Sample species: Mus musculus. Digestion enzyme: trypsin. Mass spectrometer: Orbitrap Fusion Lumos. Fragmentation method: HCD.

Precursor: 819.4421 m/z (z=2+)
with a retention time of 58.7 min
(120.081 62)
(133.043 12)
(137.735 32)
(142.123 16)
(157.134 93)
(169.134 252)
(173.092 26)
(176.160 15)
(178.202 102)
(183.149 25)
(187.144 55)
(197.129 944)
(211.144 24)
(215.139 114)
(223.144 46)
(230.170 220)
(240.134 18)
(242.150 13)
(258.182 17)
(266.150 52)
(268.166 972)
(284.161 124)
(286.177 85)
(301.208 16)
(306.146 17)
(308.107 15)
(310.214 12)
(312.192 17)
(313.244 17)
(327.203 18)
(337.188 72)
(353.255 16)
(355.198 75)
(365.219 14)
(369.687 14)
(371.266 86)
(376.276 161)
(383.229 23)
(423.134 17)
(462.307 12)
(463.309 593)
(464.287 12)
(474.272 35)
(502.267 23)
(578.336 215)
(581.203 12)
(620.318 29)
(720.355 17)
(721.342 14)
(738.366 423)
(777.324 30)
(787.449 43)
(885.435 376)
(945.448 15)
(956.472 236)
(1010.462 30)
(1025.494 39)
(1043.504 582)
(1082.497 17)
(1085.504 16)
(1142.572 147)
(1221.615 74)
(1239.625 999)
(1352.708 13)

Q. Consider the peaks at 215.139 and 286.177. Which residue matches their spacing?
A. Delta = 71.038; match: alanine (A) (residue mass 71.037).

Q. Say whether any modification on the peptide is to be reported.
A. Yes - carbamidomethylation on C10 and a TMT 6/10/11-plex tag on K13.

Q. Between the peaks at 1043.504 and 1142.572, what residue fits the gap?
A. That is a gap of 99.068, so it matches valine (V) (residue mass 99.068).

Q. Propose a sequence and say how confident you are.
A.
  LTAIPVSAFC(cam)DSK(tmt): 0.99

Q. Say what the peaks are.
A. {"120.08": "Imm-F", "133.04": "Imm-C(cam)", "173.09": "internal TA", "183.15": "internal IP-CO", "187.14": "a2", "197.13": "b2-H2O", "211.14": "internal IP", "215.14": "b2", "230.17": "whole tag", "258.18": "a3", "266.15": "internal PVS-H2O", "268.17": "b3-H2O", "284.16": "internal PVS", "286.18": "b3", "306.15": "internal SAF", "308.11": "internal FC(cam)", "310.21": "internal IPV", "355.20": "internal PVSA", "376.28": "y1", "383.23": "internal TAIP", "423.13": "internal FC(cam)D", "463.31": "y2", "502.27": "internal PVSAF", "578.34": "y3", "620.32": "y9++", "720.36": "y4-H2O", "721.34": "y4-NH3", "738.37": "y4", "885.44": "y5", "956.47": "y6", "1025.49": "y7-H2O", "1043.50": "y7", "1142.57": "y8", "1221.62": "y9-H2O", "1239.63": "y9", "1352.71": "y10"}

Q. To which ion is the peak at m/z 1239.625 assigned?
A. The peak at m/z 1239.625 is y9: the last 9 residues (PVSAFCDSK), charge 1+.

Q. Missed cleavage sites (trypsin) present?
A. The peptide contains none.

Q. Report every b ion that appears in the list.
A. b2 and b3.

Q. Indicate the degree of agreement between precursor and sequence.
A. theoretical_mz=819.4421; error=-0.1 ppm.